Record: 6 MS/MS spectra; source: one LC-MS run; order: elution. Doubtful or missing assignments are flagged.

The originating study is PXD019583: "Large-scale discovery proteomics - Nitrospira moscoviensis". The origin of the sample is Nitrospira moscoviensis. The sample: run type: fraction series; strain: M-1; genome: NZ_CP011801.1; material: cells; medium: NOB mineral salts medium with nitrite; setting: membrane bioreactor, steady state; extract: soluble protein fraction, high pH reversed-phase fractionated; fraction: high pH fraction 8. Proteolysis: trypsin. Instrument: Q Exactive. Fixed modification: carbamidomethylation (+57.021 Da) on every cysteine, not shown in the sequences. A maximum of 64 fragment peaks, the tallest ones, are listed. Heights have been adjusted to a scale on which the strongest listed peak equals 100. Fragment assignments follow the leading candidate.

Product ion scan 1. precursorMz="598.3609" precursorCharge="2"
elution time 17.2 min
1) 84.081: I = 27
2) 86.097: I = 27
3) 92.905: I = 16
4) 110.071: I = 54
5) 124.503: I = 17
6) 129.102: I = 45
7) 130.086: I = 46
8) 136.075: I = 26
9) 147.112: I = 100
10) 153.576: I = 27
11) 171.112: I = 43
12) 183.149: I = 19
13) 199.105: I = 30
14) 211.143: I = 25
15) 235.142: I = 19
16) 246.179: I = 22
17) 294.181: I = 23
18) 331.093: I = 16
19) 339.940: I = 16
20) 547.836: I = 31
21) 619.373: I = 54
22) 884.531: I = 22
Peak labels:
84.081 → immonium K-NH3
86.097 → immonium L/I
110.071 → immonium H
129.102 → y1-H2O
130.086 → y1-NH3
136.075 → immonium Y
147.112 → y1
171.112 → a2
183.149 → int(PL-CO)
199.105 → b2
211.143 → int(PL)
246.179 → y2
294.181 → b3-H2O
547.836 → y9(2+)
619.373 → y5
884.531 → y7
Top hit: TPLHKPIYVK
ID confidence: 0.99
Runners-up: none
Modified residues: none
Precursor error: -4.4 ppm
Order not fixed by the main ion series: H4-K5, P6-Y8

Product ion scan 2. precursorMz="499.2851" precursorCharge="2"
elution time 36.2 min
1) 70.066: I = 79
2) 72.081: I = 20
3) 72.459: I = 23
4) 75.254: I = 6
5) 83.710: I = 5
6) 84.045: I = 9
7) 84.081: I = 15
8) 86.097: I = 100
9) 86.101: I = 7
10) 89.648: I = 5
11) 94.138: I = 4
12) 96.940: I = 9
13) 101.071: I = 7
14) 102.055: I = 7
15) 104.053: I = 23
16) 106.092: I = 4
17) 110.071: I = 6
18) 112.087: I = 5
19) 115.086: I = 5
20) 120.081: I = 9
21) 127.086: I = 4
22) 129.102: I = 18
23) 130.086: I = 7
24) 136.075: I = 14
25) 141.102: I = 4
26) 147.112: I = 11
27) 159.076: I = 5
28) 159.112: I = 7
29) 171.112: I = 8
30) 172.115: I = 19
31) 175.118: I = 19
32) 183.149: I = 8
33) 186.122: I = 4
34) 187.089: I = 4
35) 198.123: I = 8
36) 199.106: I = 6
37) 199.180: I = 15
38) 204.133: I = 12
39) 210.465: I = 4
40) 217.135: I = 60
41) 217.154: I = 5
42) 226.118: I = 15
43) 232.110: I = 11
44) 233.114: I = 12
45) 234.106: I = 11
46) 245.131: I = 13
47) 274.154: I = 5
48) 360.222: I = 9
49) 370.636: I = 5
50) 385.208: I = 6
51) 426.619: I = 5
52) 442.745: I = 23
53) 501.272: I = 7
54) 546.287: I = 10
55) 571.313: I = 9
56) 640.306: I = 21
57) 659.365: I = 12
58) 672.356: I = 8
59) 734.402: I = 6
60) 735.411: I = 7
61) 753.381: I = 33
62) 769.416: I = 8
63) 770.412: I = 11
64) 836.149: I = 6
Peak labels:
70.066 → immonium P
72.081 → immonium V
84.045 → immonium E-H2O
84.081 → immonium K-NH3
86.097 → immonium L/I
101.071 → immonium Q
102.055 → immonium E
129.102 → y1-H2O
130.086 → y1-NH3
147.112 → y1
183.149 → a2
186.122 → y2-H2O
204.133 → y2
360.222 → y4
385.208 → y8-H2O(2+)
442.745 → y9(2+)
546.287 → y6
659.365 → y7
769.416 → y8-H2O
770.412 → y8-NH3
Top hit: LPQIGEGVGK
ID confidence: 0.99
Runners-up: none
Modified residues: none
Precursor error: -4.8 ppm
Order not fixed by the main ion series: P2-Q3, G5-E6, G7-V8

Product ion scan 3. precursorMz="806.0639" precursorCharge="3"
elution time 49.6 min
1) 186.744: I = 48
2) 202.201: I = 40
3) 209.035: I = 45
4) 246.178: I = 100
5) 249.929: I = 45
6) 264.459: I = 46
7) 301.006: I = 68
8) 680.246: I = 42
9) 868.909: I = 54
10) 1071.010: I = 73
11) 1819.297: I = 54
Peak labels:
246.178 → y2
868.909 → b14(2+)
1071.010 → y18(2+)
Top hit: FKDDQPQRDQHLDLFASEVK
ID confidence: 0.60
Runners-up: none

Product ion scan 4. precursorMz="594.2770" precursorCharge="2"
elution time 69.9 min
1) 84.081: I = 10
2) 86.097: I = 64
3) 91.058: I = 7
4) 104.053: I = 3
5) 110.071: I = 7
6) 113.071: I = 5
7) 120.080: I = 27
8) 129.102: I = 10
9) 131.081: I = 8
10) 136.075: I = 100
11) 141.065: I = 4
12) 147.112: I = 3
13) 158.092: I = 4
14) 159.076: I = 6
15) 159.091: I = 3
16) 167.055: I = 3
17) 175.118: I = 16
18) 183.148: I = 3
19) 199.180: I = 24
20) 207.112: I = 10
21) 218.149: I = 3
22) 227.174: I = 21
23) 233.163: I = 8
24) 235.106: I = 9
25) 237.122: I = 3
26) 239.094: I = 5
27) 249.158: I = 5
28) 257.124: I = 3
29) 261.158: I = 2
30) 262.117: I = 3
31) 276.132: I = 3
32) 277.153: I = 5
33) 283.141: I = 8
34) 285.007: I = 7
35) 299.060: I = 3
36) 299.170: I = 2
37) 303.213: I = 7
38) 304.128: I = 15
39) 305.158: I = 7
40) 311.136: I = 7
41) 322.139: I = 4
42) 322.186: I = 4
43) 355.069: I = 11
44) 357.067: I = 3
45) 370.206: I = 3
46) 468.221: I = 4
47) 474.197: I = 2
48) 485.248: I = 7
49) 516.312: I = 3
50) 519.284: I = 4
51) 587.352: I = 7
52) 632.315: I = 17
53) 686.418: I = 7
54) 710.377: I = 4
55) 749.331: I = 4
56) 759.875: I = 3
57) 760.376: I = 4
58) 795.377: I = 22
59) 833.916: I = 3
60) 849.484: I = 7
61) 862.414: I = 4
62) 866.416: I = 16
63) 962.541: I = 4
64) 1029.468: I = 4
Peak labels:
120.080 → immonium F
131.081 → a2
136.075 → immonium Y
141.065 → b2-H2O
158.092 → y1-NH3
159.076 → b2
175.118 → y1
207.112 → int(YA-CO)
235.106 → int(YA)
283.141 → int(YF-CO)
304.128 → b3-H2O
305.158 → y2-NH3
311.136 → int(YF)
322.139 → b3
322.186 → y2
468.221 → y3-NH3
474.197 → int(YFY)
485.248 → y3
632.315 → y4
795.377 → y5
866.416 → y6
1029.468 → y7
Top hit: GTYAYFYFR
ID confidence: 0.99
Runners-up: none
Modified residues: none
Precursor error: -4.5 ppm
Order not fixed by the main ion series: G1-T2
Probable co-eluting peptide: LLIYVAANLAK (2+), giving y1 147.112, y2 218.149, b2 227.174, y5 516.312, y6 587.352, y7 686.418, y8 849.484

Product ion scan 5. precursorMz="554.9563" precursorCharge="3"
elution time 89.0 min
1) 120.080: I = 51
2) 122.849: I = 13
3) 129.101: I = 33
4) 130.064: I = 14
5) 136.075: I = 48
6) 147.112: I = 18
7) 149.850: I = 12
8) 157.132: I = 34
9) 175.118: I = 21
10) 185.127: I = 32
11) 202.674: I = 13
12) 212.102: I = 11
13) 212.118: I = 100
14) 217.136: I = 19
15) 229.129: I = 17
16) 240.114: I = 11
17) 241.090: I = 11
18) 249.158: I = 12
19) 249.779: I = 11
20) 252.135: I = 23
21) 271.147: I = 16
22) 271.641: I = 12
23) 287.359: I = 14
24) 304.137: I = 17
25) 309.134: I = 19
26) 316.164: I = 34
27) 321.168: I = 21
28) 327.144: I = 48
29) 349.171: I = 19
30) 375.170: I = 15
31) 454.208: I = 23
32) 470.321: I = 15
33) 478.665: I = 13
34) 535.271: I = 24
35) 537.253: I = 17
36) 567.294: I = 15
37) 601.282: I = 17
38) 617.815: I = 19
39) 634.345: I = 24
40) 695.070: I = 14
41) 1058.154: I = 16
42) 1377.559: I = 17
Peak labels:
120.080 → immonium F
129.101 → y1-H2O
147.112 → y1
157.132 → a2
185.127 → b2
252.135 → int(PPG)
316.164 → b3
349.171 → y3
454.208 → int(PPGMA)
535.271 → y5
601.282 → int(PPGMAF)
617.815 → y12(2+)
634.345 → y6
Top hit: ALMLPPGMAFVSVSDK
ID confidence: 0.90
Runners-up: none
Modified residues: none
Precursor error: -3.0 ppm
Order not fixed by the main ion series: A1-L2, P5-F10, S12-V13, S14-D15

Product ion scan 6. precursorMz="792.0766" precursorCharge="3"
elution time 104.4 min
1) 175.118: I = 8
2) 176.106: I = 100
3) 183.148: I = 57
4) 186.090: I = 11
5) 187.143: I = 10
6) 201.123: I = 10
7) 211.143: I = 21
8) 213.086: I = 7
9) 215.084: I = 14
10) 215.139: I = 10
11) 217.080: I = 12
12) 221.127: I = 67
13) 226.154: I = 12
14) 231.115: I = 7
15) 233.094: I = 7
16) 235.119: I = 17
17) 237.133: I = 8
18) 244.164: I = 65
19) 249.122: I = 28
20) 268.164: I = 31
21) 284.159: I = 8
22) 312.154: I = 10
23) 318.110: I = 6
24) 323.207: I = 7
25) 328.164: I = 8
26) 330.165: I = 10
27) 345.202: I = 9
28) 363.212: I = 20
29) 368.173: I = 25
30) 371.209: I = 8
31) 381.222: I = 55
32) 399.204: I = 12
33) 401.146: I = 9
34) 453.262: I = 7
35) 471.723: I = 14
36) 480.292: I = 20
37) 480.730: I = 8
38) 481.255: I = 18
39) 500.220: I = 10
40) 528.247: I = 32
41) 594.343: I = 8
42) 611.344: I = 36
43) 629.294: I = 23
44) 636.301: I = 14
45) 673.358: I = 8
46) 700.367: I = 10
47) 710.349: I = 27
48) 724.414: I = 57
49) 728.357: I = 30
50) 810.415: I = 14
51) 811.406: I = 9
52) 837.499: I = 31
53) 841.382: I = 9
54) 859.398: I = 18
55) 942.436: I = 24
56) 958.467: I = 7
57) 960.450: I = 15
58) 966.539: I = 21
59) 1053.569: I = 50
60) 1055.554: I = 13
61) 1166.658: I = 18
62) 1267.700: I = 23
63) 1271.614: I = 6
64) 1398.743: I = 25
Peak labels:
183.148 → int(PL-CO)
187.143 → int(TL-CO)
201.123 → int(TV)
211.143 → int(PL)
215.084 → int(MT-H2O)
215.139 → int(TL)
217.080 → int(SE)
221.127 → a2
226.154 → y2-H2O
231.115 → b2-H2O
233.094 → int(MT)
235.119 → int(HP)
237.133 → int(VH)
244.164 → y2
249.122 → b2
268.164 → int(PLG)
312.154 → int(ETV-H2O)
318.110 → int(GME)
328.164 → b3-H2O
330.165 → int(ETV)
363.212 → y3-H2O
368.173 → int(MVH)
381.222 → y3
399.204 → int(PLGM)
480.292 → y4
481.255 → int(LMVH)
528.247 → int(PLGME)
629.294 → int(PLGMET)
724.414 → y6
837.499 → y7
859.398 → b8-H2O
958.467 → b9-H2O
966.539 → y8
1053.569 → y9
1166.658 → y10
1267.700 → y11
1398.743 → y12
Top hit: FTPLGMETVMTLSEILMVHPK
ID confidence: 0.99
Runners-up: none
Modified residues: none
Precursor error: -2.8 ppm
Order not fixed by the main ion series: F1-T2, P3-V9, L16-M17, P20-K21